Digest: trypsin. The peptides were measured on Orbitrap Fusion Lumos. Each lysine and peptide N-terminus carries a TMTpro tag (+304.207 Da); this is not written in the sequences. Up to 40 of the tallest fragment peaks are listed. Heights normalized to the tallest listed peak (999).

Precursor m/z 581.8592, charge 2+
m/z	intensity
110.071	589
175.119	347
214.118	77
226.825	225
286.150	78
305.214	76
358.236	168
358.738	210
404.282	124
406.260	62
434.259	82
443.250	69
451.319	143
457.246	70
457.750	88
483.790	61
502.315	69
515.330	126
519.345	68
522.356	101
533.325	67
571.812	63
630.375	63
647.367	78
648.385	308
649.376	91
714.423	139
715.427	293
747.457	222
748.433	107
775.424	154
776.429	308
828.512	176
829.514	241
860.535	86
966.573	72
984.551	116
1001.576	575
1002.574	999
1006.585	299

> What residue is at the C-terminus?
Arginine (R).

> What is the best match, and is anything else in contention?
TIQ[Deamidated]VLQR
Conf.: near certain

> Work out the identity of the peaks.
175.12 → y1
648.39 → b3
747.46 → b4
515.33 → y4
860.54 → b5
286.15 → y2-NH3
305.21 → whole tag
519.35 → b2
630.38 → b3-H2O
406.26 → b1

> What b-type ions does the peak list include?
b1, b2, b3, b4 and b5.

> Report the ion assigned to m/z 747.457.
m/z: 747.457 | Ion: b4 | Description: the first 4 residues (TIQV), charge 1+

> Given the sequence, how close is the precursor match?
Using the theoretical m/z of 581.8594, one obtains an error of -0.3 ppm.

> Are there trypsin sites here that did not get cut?
No site was missed.